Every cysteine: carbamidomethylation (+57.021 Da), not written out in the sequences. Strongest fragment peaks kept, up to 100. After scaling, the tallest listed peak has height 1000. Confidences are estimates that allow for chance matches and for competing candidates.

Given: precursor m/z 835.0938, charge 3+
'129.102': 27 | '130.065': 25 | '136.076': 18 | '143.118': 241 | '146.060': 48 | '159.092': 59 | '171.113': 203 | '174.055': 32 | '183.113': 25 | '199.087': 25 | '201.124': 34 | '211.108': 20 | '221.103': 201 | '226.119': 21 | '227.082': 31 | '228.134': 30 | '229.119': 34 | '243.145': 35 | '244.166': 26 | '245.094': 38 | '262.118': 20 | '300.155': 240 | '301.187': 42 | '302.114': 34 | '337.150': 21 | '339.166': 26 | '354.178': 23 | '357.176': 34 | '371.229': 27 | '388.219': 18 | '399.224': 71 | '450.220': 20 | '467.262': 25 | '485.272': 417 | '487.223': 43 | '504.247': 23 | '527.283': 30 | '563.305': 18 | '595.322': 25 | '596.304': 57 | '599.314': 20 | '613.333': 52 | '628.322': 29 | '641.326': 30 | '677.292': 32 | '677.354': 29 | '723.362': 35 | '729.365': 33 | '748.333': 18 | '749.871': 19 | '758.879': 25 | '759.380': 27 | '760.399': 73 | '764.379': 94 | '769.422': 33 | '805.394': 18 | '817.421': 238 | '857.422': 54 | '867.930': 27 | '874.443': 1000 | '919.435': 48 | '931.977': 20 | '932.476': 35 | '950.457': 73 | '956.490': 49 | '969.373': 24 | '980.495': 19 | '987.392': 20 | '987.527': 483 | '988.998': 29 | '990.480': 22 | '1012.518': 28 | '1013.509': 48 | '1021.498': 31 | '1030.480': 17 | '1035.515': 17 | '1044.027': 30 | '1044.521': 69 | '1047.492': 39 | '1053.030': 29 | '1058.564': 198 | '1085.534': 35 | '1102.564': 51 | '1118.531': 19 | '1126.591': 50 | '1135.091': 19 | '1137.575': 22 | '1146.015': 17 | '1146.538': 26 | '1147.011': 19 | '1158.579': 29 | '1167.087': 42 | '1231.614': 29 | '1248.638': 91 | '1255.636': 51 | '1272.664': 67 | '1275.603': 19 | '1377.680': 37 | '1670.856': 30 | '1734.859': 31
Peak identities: 244.166: y2 +PK | 301.187: y3 +G | 388.219: y4 +S | 485.272: y5 +P | 613.333: y6 +Q | 760.399: y7 +F | 817.421: y8 +G | 874.443: y9 +G | 987.527: y10 +L | 1058.564: y11 +A | 1248.638: y12 +W[+3.9949] | 1377.680: y13 +E | 1734.859: y16 +PM[+15.9949]I | 867.930: y16^2+ | 931.977: y17^2+ +K | 988.998: y18^2+ +N | 1053.030: y19^2+ +Q | 1102.564: y20^2+ +V | 1167.087: y21^2+ +E | 171.113: b2 +AV | 300.155: b3 +E | 399.224: b4 +V | 527.283: b5 +Q | 641.326: b6 +N | 769.422: b7 +K | 1013.509: b9 +PM[+15.9949] | 1126.591: b10 +I | 1255.636: b11 +E | 628.322: b11^2+ | 723.362: b12^2+ +W[+3.9949] | 758.879: b13^2+ +A | 129.102: y1-H2O | 467.262: y5-H2O | 595.322: y6-H2O | 596.304: y6-NH3 | 857.422: y9-NH3 | 1231.614: y12-NH3 | 1670.856: y16-CH4SO | 980.495: y18-NH3^2+ | 1044.027: y19-H2O^2+ | 1044.521: y19-NH3^2+ | 1135.091: y21-CH4SO^2+ | 1158.579: y21-NH3^2+ | 749.871: b13-H2O^2+ | 143.118: a2 | 371.229: a4 | 201.124: internal VE-CO | 211.108: internal VE-H2O | 226.119: internal QP | 228.134: internal VQ | 229.119: internal VE | 243.145: internal NK | 245.094: internal PM[+15.9949] | 262.118: internal W[+3.9949]A | 339.166: internal PSGP | 357.176: internal EVQ | 487.223: internal PM[+15.9949]IE | 504.247: internal IEW[+3.9949]A | 677.292: internal PM[+15.9949]IEW[+3.9949] | 748.333: internal PM[+15.9949]IEW[+3.9949]A | 159.092: immonium W | 759.380: b13^2+ isotope | 932.476: y17^2+ isotope
Plausible peptides:
* AVEVQNKPM[+15.9949]IEW[+3.9949]ALGGFQPSGPK [fairly high, 85%]
* anything else [very low, 15%]
Modifications: oxidation on M9 and oxidation to kynurenine on W12 | Elemental formula: C112H175N29O34S | Matched intensity: 79% | Species: Homo sapiens | Stretches of unproven order: A1-V2, P8-M9, P22-K23

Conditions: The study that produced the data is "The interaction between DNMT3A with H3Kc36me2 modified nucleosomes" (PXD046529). This one is from Homo sapiens. Experimental condition: material: recombinant DNMT3A1 (1-427) in complex with H3Kc36me2 nucleosomes; treatment: EDC/sulfo-NHS cross-linking; extract: gel bands above DNMT3A1 1-427, tryptic digest. Digested with trypsin. Instrument for these spectra: Orbitrap Fusion Lumos.